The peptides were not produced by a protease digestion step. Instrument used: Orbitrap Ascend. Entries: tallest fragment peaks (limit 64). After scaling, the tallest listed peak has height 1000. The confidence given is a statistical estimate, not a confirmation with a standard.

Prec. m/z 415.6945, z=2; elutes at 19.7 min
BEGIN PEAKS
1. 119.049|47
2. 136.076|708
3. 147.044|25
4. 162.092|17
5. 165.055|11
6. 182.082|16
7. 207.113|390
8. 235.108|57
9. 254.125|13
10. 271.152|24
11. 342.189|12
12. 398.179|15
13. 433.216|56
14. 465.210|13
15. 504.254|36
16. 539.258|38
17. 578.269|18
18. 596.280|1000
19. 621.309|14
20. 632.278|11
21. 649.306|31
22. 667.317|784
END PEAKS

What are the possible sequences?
{"YAGGRGSY": 0.99}

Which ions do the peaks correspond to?
y6 = 596.28, y7 = 667.32, immonium Y = 136.08, a2 = 207.11, b2 = 235.11, y5 = 539.26, b7 = 649.31, GGR internal = 271.15, y6-H2O = 578.27, y1 = 182.08, a7 = 621.31, y4-NH3 = 465.21, AGGR internal = 342.19, b7-NH3 = 632.28

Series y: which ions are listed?
y1, y5, y6 and y7.

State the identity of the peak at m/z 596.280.
The identity of the m/z 596.280 peak is y6: the last 6 residues (GGRGSY), charge 1+.